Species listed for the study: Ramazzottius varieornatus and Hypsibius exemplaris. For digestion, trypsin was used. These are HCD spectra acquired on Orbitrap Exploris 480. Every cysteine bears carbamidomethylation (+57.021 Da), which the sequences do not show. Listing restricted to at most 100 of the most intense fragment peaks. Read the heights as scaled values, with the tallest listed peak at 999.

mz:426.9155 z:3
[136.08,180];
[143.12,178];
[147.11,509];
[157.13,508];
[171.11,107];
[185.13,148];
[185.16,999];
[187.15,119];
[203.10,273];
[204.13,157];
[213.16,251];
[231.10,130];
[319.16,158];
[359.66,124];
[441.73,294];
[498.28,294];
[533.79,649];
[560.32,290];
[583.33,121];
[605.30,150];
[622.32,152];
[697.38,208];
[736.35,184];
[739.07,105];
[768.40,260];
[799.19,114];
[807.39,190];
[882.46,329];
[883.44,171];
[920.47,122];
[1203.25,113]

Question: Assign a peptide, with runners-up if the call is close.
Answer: {"IVALNAHHYLK": 0.99}

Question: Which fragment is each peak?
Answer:
136.08: imm(Y)
143.12: internal VA-CO
147.11: y1
157.13: internal AL-CO
171.11: internal VA
185.13: internal AL
185.16: a2
213.16: b2
441.73: y7++
498.28: y8++
533.79: y9++
560.32: y4
583.33: y10++
697.38: y5
882.46: y7

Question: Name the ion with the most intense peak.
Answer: The ion a2 gives the peak at m/z 185.16; it corresponds to the first 2 residues (IV), charge 1+, minus CO.

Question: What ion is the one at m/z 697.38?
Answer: m/z 697.38 is assigned as y5, that is, the last 5 residues (HHYLK), charge 1+.

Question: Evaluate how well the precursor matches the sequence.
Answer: The expected m/z is 426.9154, making the error +0.2 ppm.